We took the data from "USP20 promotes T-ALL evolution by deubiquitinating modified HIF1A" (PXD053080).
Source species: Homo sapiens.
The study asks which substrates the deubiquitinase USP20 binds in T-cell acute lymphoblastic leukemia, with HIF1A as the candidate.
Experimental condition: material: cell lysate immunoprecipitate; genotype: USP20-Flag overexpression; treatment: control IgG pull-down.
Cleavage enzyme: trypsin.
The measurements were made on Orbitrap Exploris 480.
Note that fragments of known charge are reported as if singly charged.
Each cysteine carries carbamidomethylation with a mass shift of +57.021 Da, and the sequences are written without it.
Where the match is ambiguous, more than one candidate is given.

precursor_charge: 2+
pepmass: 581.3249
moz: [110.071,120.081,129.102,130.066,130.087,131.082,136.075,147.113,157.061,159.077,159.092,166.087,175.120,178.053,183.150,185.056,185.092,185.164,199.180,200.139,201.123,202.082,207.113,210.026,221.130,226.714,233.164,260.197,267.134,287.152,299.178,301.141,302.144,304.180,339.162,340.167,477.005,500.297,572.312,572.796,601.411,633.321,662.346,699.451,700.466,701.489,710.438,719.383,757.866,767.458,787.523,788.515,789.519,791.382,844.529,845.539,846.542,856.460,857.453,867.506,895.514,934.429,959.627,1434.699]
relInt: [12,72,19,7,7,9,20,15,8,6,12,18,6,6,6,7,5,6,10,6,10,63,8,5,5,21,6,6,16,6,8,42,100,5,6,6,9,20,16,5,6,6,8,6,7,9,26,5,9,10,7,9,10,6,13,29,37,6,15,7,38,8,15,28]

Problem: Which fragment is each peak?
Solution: immonium F 120.081; y1 166.087; y2 267.134; b2-NH3 287.152; b5^2+ 299.178; b2 304.180; b4 500.297; p-H2O^2+ 572.312; y6 662.346; b6 710.438; b7 767.458; b8 895.514

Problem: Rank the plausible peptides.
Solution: FRPVPLGQTF
Assignment confidence: 0.99
Not ruled out: none

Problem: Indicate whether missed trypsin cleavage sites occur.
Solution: Missed cleavages: none.

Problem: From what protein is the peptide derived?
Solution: Activating signal cointegrator 1 complex subunit 3 (ASCC3, Q8N3C0), residues 676 to 685.

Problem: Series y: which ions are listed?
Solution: y1, y2 and y6.

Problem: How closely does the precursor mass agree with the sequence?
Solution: The theoretical value, m/z 581.3244, yields a relative error of +0.9 ppm.